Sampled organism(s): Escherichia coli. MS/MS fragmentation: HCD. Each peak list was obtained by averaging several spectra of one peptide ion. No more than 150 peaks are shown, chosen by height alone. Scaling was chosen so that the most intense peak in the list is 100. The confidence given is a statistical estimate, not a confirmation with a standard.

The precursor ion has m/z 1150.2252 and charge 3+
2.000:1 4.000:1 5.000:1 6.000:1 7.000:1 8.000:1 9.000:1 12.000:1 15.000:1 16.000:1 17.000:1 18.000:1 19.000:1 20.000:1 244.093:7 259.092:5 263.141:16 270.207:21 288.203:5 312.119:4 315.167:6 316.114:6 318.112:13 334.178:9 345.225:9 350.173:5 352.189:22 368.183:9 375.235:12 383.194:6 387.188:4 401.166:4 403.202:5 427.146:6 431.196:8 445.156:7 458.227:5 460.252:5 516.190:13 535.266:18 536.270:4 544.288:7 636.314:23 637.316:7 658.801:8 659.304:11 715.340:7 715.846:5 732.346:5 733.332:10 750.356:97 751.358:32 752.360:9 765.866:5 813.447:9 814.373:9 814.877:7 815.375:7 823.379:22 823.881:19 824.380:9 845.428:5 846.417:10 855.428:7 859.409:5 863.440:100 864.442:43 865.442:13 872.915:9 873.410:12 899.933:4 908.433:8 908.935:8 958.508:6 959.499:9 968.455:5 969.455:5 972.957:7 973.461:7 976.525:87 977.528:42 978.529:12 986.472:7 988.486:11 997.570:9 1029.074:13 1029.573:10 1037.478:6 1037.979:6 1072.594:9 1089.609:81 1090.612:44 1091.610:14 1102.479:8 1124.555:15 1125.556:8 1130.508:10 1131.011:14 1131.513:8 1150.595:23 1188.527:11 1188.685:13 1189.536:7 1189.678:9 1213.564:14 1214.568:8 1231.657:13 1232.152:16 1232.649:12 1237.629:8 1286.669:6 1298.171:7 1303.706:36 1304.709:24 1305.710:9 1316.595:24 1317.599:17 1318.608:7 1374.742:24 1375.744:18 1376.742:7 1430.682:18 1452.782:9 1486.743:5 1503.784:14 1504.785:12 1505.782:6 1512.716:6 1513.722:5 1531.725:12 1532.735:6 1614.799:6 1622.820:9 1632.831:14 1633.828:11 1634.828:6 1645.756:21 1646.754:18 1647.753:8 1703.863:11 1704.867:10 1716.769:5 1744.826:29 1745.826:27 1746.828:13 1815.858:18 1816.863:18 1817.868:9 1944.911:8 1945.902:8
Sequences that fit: {"MADLLDATHGYQ[+0.9840]LTDVAEEADVLLLNTC[+57.0215]SIR": "99%"}
PTMs: deamidation on Q12 and carbamidomethylation on C28
Formula: C147H238N38O53S2
Calculated mass: 3447.6538 Da
Bond coverage: 19 of 30
Protein match: tRNA-2-methylthio-N(6)-dimethylallyladenosine synthase (miaB, P0AEI1)
Location: 22-52
Organism: Escherichia coli
Order not fixed by the main ion series: M1-D3, L5-D6, A7-H9, G10-Y11, Q12-V16, I30-R31
Annotation:
- 259.092: EE internal
- 288.203: y2
- 316.114: EAD internal
- 318.112: b3
- 375.235: y3
- 387.188: TDVA internal
- 401.166: AEEA internal
- 403.202: a4
- 431.196: b4
- 445.156: EEAD internal
- 535.266: y4
- 536.270: y4 isotope
- 636.314: y5
- 637.316: y5 isotope
- 659.304: b6
- 732.346: y6-H2O
- 733.332: y6-NH3
- 750.356: y6
- 751.358: y6 isotope
- 752.360: y6 2nd isotope
- 845.428: y7-H2O
- 846.417: y7-NH3
- 863.440: y7
- 864.442: y7 isotope
- 865.442: y7 2nd isotope
- 873.410: b16²⁺
- 958.508: y8-H2O
- 968.455: b9
- 969.455: b9 isotope
- 976.525: y8
- 977.528: y8 isotope
- 978.529: y8 2nd isotope
- 1089.609: y9
- 1090.612: y9 isotope
- 1091.610: y9 2nd isotope
- 1188.527: b11
- 1188.685: y10
- 1189.536: b11 isotope
- 1189.678: y10 isotope
- 1286.669: y11-NH3
- 1303.706: y11
- 1304.709: y11 isotope
- 1305.710: y11 2nd isotope
- 1374.742: y12
- 1375.744: y12 isotope
- 1376.742: y12 2nd isotope
- 1503.784: y13
- 1504.785: y13 isotope
- 1505.782: y13 2nd isotope
- 1632.831: y14
- 1633.828: y14 isotope
- 1634.828: y14 2nd isotope
- 1703.863: y15
- 1704.867: y15 isotope